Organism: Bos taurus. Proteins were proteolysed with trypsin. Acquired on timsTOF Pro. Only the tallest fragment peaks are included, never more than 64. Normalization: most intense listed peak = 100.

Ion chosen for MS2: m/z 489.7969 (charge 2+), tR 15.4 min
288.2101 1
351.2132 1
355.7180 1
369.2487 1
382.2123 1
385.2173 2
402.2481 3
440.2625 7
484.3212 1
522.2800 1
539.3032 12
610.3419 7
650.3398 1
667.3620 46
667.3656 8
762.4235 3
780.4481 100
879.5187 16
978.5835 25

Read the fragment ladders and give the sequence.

For precursor m/z 489.7969 and charge 2+: neutral mass 977.579 Da.

y ions: C-terminus first, starting mass water plus a proton (19.018):
y ion 402.2481: +383.2303 = an unresolved gap
y ion 539.3032: +137.0551 = H
y ion 610.3419: +71.0387 = A
y ion 667.3620: +57.0201 = G
y ion 780.4481: +113.0861 = L/I
y ion 879.5187: +99.0706 = V
Spacing between the final y ion and MH+: 99.07 = V

Putting the steps together: VVLGAH{383.2303}. This is not a full sequence. L is written for L/I.

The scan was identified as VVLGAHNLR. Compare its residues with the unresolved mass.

383.2303 Da is NLR, whose residues add up to 383.228.
Whole peptide: calculated 977.577 Da, measured 977.579.

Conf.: confident, 99%
Peak labels: 780.45 -> y7+, 667.36 -> y6+, 978.58 -> precursor+, 879.52 -> y8+, 539.30 -> y4+, 610.34 -> y5+, 440.26 -> y8++, 402.25 -> y3+, 385.22 -> y3-NH3+, 650.34 -> y6-NH3+, 522.28 -> y4-NH3+, 382.21 -> y7-NH3++, 369.25 -> b4+